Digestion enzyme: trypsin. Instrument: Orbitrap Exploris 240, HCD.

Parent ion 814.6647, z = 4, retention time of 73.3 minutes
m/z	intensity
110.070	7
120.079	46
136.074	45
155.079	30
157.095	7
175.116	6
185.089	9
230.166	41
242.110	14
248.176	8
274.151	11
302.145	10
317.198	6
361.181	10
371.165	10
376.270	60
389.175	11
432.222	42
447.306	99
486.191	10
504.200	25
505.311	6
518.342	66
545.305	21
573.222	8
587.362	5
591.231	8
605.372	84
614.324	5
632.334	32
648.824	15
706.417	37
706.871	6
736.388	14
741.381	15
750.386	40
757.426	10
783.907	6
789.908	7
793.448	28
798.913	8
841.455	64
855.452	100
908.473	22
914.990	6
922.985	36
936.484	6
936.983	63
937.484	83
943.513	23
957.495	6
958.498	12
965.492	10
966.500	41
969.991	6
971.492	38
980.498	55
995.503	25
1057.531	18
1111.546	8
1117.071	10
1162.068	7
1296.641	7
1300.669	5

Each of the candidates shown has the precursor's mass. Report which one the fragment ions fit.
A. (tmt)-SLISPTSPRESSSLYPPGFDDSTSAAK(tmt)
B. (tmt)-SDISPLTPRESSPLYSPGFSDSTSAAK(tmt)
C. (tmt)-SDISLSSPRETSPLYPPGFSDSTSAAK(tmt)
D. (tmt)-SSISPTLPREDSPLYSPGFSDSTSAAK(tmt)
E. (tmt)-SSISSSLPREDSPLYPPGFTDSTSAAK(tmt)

(B)
In terms of matched b and y ions, the counts are 12 for A, 22 for B, 16 for C, 18 for D and 9 for E.

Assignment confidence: firm
Labelled peaks:
* 120.079 = imm F
* 136.074 = imm Y
* 155.079 = int PG
* 157.095 = int SP-CO
* 185.089 = int SP
* 230.166 = intact tag
* 242.110 = int SPG
* 302.145 = int PGF
* 317.198 = b1
* 376.270 = y1
* 389.175 = int SPGF
* 432.222 = b2
* 447.306 = y2
* 504.200 = int PGFSD
* 518.342 = y3
* 545.305 = b3
* 587.362 = y4-H2O
* 591.231 = int PGFSDS
* 605.372 = y4
* 614.324 = b4-H2O
* 632.334 = b4
* 648.824 = y11 2+
* 706.417 = y5
* 706.871 = b11 2+
* 741.381 = b12-H2O 2+
* 750.386 = b12 2+
* 789.908 = b13-H2O 2+
* 793.448 = y6
* 798.913 = b13 2+
* 855.452 = b14 2+
* 908.473 = y7
* 936.983 = b15 2+
* 937.484 = b15 2+ iso1
* 943.513 = b7
* 971.492 = b16-H2O 2+
* 980.498 = b16 2+
* 995.503 = y8
* 1057.531 = b18 2+
* 1296.641 = y11